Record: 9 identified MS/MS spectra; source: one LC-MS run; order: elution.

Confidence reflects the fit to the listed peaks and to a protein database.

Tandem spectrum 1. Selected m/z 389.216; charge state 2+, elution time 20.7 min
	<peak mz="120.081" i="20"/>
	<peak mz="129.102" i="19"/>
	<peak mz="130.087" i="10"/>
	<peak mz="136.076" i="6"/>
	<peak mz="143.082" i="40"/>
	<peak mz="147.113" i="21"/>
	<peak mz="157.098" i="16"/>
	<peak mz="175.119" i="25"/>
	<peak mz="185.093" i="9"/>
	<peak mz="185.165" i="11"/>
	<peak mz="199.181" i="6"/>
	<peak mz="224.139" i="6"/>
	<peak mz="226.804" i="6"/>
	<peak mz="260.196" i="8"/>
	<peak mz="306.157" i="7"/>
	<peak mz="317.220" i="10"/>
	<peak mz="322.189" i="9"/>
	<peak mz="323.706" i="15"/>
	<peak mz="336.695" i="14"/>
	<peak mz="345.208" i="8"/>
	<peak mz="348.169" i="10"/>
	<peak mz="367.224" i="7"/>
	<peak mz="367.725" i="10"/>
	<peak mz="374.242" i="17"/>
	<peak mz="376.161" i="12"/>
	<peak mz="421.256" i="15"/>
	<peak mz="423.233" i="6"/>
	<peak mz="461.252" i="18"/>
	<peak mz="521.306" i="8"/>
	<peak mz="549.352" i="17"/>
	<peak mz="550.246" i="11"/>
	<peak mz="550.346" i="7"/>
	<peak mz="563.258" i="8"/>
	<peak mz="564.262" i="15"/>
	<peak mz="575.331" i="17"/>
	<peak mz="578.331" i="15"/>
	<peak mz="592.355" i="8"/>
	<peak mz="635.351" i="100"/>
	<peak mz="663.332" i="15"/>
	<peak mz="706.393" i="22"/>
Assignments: {"y1 +K": 147.113, "y2 +I": 260.196, "y3 +G": 317.220, "y4 +G": 374.242, "y5 +F": 521.306, "y6 +G": 578.331, "y7 +G": 635.351, "y8 +A": 706.393, "b2 +AA": 143.082, "y1-H2O": 129.102, "y1-NH3": 130.087, "immonium F": 120.081}
Interpretation: AAGGFGGIK
Reliability: high
Modifications: none
Cleavages seen: 8 of 8
Measured neutral mass: 776.417 Da

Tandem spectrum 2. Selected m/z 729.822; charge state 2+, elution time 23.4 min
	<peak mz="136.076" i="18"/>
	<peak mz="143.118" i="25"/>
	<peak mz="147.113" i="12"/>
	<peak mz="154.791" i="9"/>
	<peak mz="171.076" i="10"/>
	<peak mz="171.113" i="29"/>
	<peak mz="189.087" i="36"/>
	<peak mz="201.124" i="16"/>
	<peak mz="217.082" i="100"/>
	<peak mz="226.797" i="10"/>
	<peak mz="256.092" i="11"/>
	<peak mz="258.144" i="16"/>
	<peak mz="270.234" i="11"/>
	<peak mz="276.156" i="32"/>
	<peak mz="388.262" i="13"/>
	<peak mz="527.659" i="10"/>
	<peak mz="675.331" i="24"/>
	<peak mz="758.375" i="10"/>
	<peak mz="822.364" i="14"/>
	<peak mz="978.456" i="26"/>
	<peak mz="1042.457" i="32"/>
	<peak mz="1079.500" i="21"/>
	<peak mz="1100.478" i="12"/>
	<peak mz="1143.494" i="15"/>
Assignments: {"y1 +K": 147.113, "y3 +QL": 388.262, "y6 +GDD": 675.331, "y7 +M[+15.9949]": 822.364, "y9 +GY": 1042.457, "y10 +T": 1143.494, "b2 +SE": 217.082, "y9-CH4SO": 978.456, "y10-CH4SO": 1079.500, "a2": 189.087, "int(VT)": 201.124, "int(VTG)": 258.144, "immonium Y": 136.076}
Interpretation: SEVTGYM[+15.9949]GDDQLK
Reliability: high
Modifications: oxidation on M7
Cleavages seen: 7 of 12
Measured neutral mass: 1457.629 Da

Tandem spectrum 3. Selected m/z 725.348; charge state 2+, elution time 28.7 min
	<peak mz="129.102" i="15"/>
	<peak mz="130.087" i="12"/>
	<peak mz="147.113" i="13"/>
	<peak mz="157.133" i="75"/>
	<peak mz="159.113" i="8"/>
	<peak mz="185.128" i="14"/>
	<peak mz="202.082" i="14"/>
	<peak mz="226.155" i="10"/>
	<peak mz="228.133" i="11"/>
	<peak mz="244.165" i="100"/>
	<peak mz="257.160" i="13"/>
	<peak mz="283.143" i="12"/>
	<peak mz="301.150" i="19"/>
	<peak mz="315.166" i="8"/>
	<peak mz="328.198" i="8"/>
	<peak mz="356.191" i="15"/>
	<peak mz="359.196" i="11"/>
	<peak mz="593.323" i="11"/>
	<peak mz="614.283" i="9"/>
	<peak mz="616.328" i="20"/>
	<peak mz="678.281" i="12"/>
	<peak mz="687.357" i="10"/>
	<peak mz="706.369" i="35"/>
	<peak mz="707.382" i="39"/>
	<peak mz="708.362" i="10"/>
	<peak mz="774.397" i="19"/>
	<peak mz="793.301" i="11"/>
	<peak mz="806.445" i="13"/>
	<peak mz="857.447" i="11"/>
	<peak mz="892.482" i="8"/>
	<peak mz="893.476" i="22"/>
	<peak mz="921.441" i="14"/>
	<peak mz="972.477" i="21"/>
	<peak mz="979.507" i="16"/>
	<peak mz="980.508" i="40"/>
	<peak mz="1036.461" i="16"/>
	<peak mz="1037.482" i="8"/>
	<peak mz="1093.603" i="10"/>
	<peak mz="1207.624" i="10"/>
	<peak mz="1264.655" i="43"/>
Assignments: {"y1 +K": 147.113, "y2 +P": 244.165, "y3 +D": 359.196, "y6 +SGI": 616.328, "y8 +SA": 774.397, "y9 +M[+15.9949]": 921.441, "y10 +D": 1036.461, "b3 +VSN": 301.150, "y1-H2O": 129.102, "y1-NH3": 130.087, "y2-H2O": 226.155, "b3-H2O": 283.143, "a2": 159.113, "int(SNL)": 315.166}
Interpretation: VSNLDM[+15.9949]SASGIDPK
Reliability: high
Modifications: oxidation on M6
Cleavages seen: 8 of 13
Measured neutral mass: 1448.681 Da

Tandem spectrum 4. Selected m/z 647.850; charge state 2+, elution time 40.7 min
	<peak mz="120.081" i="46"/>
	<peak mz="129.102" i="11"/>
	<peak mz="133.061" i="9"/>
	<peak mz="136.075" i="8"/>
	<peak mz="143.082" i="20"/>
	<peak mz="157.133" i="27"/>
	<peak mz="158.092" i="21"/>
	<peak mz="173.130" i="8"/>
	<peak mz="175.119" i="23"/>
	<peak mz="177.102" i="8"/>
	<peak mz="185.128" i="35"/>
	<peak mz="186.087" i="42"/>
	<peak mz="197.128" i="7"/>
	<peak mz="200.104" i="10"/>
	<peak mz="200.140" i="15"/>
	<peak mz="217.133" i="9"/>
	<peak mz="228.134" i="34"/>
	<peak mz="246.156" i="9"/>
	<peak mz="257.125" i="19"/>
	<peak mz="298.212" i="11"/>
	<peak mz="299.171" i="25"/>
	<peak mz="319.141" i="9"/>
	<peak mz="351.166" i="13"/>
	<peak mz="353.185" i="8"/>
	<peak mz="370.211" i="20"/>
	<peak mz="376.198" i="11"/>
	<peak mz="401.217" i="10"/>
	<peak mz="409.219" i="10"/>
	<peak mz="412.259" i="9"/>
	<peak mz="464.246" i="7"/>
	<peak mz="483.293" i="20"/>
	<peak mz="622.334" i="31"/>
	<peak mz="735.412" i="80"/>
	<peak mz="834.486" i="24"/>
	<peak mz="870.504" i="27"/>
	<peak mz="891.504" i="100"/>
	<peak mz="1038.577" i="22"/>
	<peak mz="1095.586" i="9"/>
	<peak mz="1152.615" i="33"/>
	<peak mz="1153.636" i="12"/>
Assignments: {"y1 +R": 175.119, "y2 +A": 246.156, "y3 +Y": 409.219, "y5 +NV": 622.334, "y6 +L": 735.412, "y7 +V": 834.486, "y8 +G": 891.504, "y9 +F": 1038.577, "y10 +G": 1095.586, "y11 +G": 1152.615, "b2 +AA": 143.082, "b3 +G": 200.104, "b4 +G": 257.125, "y1-NH3": 158.092, "int(AGG)": 186.087, "int(LN-CO)": 200.140, "int(LN)": 228.134, "int(GGFG)": 319.141, "immonium F": 120.081, "immonium Y": 136.075}
Interpretation: AAGGFGVLNVYAR
Reliability: high
Modifications: none
Cleavages seen: 10 of 12
From protein: L-ascorbate oxidase homolog (OLEA9_A048283, A0A8S0UG91)
Measured neutral mass: 1293.685 Da

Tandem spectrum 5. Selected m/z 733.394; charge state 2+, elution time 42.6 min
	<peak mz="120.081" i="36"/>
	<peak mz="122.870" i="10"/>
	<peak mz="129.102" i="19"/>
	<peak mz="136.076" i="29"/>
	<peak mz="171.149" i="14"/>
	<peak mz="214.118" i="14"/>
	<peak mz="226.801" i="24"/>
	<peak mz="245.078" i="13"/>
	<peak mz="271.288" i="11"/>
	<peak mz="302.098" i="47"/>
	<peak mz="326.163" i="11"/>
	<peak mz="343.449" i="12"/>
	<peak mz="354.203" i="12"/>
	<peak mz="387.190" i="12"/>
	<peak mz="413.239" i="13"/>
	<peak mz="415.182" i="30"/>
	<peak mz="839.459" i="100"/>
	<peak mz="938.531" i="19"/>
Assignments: {"y9": 839.459, "y10 +V": 938.531, "b2 +DE": 245.078, "b3 +G": 302.098, "b4 +L": 415.182, "y1-H2O": 129.102, "y4-NH3": 387.190, "int(EGLI)": 413.239}
Interpretation: DEGLIVPPALGAEGK
Reliability: fairly high
Modifications: none
Cleavages seen: 5 of 14
From protein: Desiccation-related protein PCC13-62 (OLEA9_A063786, A0A8S0QVT6)
Measured neutral mass: 1464.773 Da

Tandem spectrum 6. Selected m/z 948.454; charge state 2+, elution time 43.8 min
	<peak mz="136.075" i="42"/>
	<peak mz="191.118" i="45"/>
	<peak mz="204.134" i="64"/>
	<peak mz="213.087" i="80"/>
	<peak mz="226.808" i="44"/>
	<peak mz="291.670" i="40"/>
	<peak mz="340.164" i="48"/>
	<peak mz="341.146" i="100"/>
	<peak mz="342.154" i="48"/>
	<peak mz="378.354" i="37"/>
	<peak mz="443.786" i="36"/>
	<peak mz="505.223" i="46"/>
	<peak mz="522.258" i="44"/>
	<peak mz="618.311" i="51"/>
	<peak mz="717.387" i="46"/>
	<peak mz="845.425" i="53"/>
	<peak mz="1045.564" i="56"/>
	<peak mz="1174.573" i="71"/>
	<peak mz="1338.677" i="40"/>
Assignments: {"y2 +GK": 204.134, "y5 +EGD": 505.223, "y6 +L": 618.311, "y7 +V": 717.387, "y8 +Q": 845.425, "y10 +SI": 1045.564, "y11 +E": 1174.573, "a2": 191.118, "int(PD)": 213.087, "int(PDQ)": 341.146, "immonium Y": 136.075}
Interpretation: AFPDQYESIQVLEGDGK
Reliability: fairly high
Modifications: none
Cleavages seen: 7 of 16
From protein: MLP 423 (OLEA9_A002872, A0A8S0QX97)
Measured neutral mass: 1894.893 Da

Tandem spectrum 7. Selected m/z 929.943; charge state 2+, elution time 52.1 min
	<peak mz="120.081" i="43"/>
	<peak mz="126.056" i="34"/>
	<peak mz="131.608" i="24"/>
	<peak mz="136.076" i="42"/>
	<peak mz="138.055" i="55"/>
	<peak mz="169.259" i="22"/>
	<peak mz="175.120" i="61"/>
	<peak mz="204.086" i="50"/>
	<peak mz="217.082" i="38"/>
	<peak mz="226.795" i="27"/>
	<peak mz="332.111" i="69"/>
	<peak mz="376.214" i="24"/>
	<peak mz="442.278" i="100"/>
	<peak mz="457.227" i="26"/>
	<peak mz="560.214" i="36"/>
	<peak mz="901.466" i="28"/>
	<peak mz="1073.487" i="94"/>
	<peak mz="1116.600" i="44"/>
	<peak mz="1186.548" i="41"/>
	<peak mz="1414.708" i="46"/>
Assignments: {"y1 +R": 175.120, "y9": 1073.487, "b2 +SE": 217.082, "b3 +D": 332.111, "b5 +ID": 560.214, "int(DIDI)": 457.227, "immonium F": 120.081, "immonium Y": 136.076}
Interpretation: SEDIDIIGQNFMTGYR
Reliability: fairly high
Modifications: none
Cleavages seen: 5 of 15
From protein: Aspartyl protease family 1-like (OLEA9_A018714, A0A8S0UXH0)
Measured neutral mass: 1857.871 Da

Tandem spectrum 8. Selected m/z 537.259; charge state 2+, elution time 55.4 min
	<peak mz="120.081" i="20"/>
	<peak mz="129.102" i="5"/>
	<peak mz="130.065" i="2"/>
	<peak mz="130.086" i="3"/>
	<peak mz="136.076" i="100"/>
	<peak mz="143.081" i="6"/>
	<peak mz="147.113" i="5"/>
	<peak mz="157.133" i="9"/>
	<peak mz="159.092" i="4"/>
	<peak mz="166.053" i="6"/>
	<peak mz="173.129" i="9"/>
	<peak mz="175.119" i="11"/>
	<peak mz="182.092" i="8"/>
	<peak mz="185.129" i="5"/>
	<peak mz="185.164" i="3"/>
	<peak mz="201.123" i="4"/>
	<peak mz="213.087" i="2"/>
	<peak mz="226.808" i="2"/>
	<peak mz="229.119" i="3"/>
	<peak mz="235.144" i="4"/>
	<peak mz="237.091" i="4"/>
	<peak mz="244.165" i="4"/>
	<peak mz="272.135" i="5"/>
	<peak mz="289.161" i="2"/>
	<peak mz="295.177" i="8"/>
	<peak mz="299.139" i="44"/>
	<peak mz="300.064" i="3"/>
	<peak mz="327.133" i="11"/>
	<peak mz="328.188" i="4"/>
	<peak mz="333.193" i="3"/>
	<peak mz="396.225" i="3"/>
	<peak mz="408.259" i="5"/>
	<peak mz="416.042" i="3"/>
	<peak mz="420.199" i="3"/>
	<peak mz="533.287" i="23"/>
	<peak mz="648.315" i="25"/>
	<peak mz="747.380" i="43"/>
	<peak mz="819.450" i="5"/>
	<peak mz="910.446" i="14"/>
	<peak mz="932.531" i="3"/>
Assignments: {"y1 +R": 175.119, "y2 +N": 289.161, "y3 +M": 420.199, "y4 +L": 533.287, "y5 +D": 648.315, "y6 +V": 747.380, "y7 +Y": 910.446, "b2 +YY": 327.133, "y2-NH3": 272.135, "a2": 299.139, "int(DL-CO)": 201.123, "int(DL)": 229.119, "int(VDL)": 328.188, "immonium Y": 136.076}
Interpretation: YYVDLMNR
Reliability: high
Modifications: none
Cleavages seen: 7 of 7
From protein: Peroxidase (OLEA9_A080479, A0A8S0PG50)
Measured neutral mass: 1072.503 Da

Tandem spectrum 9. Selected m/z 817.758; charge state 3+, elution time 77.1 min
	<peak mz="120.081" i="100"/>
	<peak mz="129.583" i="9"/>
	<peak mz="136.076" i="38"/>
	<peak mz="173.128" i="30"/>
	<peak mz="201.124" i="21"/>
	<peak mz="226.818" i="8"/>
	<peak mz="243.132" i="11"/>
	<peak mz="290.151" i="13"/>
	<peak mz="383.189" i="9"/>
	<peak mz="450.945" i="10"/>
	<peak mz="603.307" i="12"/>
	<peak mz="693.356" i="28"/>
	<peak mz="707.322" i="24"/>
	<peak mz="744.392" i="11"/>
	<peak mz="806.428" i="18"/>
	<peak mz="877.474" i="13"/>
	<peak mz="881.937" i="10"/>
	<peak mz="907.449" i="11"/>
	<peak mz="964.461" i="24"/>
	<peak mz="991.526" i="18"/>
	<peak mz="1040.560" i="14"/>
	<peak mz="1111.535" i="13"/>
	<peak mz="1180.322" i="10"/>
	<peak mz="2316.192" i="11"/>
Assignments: {"y6": 693.356, "y7 +L": 806.428, "y8 +A": 877.474, "y9 +N": 991.526, "b2 +SL": 201.124, "b10": 1040.560, "a2": 173.128, "int(LE)": 243.132, "int(FAA)": 290.151, "immonium F": 120.081}
Interpretation: SLLEAQIDAVFAAMNALGFNDLK
Reliability: fairly high
Modifications: none
Cleavages seen: 6 of 22
From protein: glucan endo-1,3-beta-D-glucosidase (OLEA9_A078014, A0A8S0UNL5)
Measured neutral mass: 2450.252 Da

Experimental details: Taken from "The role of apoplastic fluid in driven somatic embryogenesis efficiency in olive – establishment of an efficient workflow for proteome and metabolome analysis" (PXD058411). Sample species: Olea europaea subsp. europaea. Recorded for this sample: strain: cultivar Galega vulgar, embryogenic line; material: conditioned culture medium (secretome). Protease used: trypsin. Spectra from Orbitrap Exploris 240.